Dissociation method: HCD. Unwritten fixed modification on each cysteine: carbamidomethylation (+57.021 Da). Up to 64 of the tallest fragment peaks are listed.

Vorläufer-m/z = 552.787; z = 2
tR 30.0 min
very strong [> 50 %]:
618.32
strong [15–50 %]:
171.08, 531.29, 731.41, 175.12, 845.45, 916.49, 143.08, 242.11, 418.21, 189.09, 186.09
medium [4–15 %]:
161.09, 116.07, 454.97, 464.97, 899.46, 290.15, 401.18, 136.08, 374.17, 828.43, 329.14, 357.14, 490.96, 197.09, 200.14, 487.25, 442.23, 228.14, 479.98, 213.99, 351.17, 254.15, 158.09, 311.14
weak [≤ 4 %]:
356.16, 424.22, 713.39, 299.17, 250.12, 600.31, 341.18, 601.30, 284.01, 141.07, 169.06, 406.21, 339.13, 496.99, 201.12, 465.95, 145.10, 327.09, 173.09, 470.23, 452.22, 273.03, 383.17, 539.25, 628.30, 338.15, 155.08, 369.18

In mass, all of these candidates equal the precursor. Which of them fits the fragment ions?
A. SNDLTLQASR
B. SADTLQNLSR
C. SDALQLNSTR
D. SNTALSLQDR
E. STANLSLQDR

E

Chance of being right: 0.99
Interpreted peaks: y(1) = 175.12; y(2) = 290.15; y(3) = 418.21; y(4) = 531.29; y(5) = 618.32; y(6) = 731.41; y(7) = 845.45; y(8) = 916.49; b(2) = 189.09; b(4) = 374.17; b(5) = 487.25; y(1)-NH3 = 158.09; y(3)-NH3 = 401.18; y(5)-H2O = 600.31; y(5)-NH3 = 601.30; y(6)-H2O = 713.39; y(7)-NH3 = 828.43; y(8)-NH3 = 899.46; b(2)-H2O = 171.08; b(3)-H2O = 242.11; b(4)-H2O = 356.16; b(4)-NH3 = 357.14; b(5)-NH3 = 470.23; a(2) = 161.09; int TA-CO = 145.10; int TA-H2O = 155.08; int TA = 173.09; int AN = 186.09; int NL-CO = 200.14; int LS = 201.12; int NL = 228.14; int ANL = 299.17